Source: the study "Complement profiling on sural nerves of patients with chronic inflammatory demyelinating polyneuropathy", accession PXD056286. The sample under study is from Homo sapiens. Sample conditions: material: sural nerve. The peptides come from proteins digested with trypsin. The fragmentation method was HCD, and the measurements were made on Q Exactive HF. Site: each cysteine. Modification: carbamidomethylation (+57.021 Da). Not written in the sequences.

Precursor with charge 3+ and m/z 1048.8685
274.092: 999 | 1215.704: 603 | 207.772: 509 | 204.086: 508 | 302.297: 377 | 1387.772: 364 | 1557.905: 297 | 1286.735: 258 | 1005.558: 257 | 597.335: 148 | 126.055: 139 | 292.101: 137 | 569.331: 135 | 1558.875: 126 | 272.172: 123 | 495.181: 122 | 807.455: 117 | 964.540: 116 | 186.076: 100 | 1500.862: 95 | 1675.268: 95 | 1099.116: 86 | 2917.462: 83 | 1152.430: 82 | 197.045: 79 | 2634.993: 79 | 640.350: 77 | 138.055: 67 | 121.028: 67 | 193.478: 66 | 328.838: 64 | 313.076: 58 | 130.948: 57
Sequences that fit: no reliable match
Precursor neutral mass: 3143.584 Da